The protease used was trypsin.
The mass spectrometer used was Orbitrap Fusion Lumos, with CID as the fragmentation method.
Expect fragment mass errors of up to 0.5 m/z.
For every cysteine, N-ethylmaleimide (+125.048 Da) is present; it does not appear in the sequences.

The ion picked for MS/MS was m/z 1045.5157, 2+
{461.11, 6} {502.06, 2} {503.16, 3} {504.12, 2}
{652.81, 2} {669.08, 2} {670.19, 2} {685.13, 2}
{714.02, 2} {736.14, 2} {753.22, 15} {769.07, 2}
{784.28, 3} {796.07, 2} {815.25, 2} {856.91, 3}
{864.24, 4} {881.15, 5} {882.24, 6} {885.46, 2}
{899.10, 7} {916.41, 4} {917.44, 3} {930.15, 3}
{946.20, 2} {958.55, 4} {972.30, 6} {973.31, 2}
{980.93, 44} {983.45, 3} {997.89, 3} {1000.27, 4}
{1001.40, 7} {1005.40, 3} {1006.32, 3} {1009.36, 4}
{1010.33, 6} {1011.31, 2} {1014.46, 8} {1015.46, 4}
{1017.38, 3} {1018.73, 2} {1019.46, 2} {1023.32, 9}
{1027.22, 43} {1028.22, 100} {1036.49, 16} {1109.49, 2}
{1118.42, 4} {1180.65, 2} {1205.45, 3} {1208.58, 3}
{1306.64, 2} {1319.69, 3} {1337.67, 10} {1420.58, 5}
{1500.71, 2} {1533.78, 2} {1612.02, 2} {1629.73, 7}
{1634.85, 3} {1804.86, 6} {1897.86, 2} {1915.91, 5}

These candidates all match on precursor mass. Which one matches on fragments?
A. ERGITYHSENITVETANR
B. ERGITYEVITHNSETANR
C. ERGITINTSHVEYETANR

ERGITINTSHVEYETANR, labeled C.

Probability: 99%
Ion assignments: 980.93 -> y17(2+); 1036.49 -> precursor-H2O(2+); 753.22 -> y6; 1337.67 -> b12; 1629.73 -> b14; 461.11 -> y4; 1804.86 -> y16; 882.24 -> y7; 972.30 -> b9; 1420.58 -> y12; 1915.91 -> b17; 864.24 -> y7-H2O; 1118.42 -> y9; 1319.69 -> b12-H2O; 1205.45 -> y10; 1208.58 -> b11; 1634.85 -> y14; 784.28 -> b7; 1897.86 -> b17-H2O; 1306.64 -> y11; 1180.65 -> a11; 1109.49 -> b10; 1533.78 -> y13; 973.31 -> b9 13C; 1500.71 -> b13; 885.46 -> b8